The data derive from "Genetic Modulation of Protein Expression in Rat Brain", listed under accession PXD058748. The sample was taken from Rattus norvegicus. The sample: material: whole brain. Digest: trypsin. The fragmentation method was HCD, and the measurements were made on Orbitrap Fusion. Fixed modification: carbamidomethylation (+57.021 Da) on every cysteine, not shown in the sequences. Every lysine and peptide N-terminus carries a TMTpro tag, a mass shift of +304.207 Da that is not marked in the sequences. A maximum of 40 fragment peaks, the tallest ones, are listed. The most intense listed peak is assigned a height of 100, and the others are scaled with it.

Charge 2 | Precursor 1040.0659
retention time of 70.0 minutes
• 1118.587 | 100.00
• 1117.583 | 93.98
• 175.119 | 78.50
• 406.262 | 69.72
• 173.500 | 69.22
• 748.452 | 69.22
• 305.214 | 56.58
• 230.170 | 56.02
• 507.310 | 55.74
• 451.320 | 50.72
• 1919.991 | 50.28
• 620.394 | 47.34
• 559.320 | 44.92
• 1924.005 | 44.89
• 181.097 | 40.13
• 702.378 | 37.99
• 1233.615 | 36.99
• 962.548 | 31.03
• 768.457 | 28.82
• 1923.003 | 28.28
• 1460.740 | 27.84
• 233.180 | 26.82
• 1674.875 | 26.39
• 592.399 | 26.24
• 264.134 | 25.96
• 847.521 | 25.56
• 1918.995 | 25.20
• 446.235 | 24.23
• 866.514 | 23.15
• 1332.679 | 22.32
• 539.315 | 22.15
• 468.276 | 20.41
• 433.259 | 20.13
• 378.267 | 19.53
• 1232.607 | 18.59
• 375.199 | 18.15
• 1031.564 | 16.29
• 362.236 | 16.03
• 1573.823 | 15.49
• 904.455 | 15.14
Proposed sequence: TTLQVDTLNTELAAER, very high, 99%
Modifications: only the fixed ones
Precursor error: -0.4 ppm
Explained intensity: 51%
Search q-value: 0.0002
Protein: Myosin-10 (Myh10, Q9JLT0)
Protein's organism: Rattus norvegicus
Annotated peaks:
• 1118.587 | 100.00 "y10 iso1"
• 1117.583 | 93.98 "y10"
• 175.119 | 78.50 "y1"
• 406.262 | 69.72 "b1"
• 173.500 | 69.22 "?"
• 748.452 | 69.22 "b4"
• 305.214 | 56.58 "tag ion"
• 230.170 | 56.02 "?"
• 507.310 | 55.74 "b2"
• 451.320 | 50.72 "?"
• 1919.991 | 50.28 "?"
• 620.394 | 47.34 "b3"
• 559.320 | 44.92 "y5"
• 1924.005 | 44.89 "?"
• 181.097 | 40.13 "?"
• 702.378 | 37.99 "?"
• 1233.615 | 36.99 "?"
• 962.548 | 31.03 "b6"
• 768.457 | 28.82 "?"
• 1923.003 | 28.28 "?"
• 1460.740 | 27.84 "?"
• 233.180 | 26.82 "?"
• 1674.875 | 26.39 "?"
• 592.399 | 26.24 "a3"
• 264.134 | 25.96 "?"
• 847.521 | 25.56 "b5"
• 1918.995 | 25.20 "?"
• 446.235 | 24.23 "y4"
• 866.514 | 23.15 "?"
• 1332.679 | 22.32 "?"
• 539.315 | 22.15 "?"
• 468.276 | 20.41 "?"
• 433.259 | 20.13 "?"
• 378.267 | 19.53 "a1"
• 1232.607 | 18.59 "y11"
• 375.199 | 18.15 "y3"
• 1031.564 | 16.29 "?"
• 362.236 | 16.03 "?"
• 1573.823 | 15.49 "?"
• 904.455 | 15.14 "?"